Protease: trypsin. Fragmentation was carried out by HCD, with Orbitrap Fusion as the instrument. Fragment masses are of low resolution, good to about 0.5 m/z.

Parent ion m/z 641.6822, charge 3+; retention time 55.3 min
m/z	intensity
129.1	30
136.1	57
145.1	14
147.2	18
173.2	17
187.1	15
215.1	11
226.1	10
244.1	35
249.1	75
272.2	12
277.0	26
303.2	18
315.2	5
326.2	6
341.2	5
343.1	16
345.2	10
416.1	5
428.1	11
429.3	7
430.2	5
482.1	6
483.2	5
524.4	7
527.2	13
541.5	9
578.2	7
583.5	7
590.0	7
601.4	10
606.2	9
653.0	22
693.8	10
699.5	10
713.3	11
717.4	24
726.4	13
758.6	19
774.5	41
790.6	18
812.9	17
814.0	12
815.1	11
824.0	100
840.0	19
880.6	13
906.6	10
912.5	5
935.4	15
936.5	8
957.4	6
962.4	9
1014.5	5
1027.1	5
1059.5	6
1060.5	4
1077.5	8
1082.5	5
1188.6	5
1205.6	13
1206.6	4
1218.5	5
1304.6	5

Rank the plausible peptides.
1. YIVNEVQDVYRLQGVK: confident

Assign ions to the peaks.
824.0 = y14++; 249.1 = a2; 136.1 = immonium Y; 774.5 = y13++; 129.1 = y1-H2O; 277.0 = b2; 717.4 = y12++; 653.0 = y11++; 147.2 = y1; 303.2 = y3; 527.2 = y5-NH3; 1205.6 = y10; 601.4 = b5-H2O; 962.4 = y8; 1077.5 = y9; 482.1 = y8++; 1059.5 = y9-H2O; 1188.6 = y10-NH3; 1304.6 = y11; 1206.6 = y10 M+1

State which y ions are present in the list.
y1, y3, y8, y9, y10, y11, y12, y13 and y14.

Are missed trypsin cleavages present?
1, on the C-terminal side of R11.

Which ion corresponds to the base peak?
m/z 824.0 is assigned as y14++, that is, the last 14 residues (VNEVQDVYRLQGVK), charge 2+.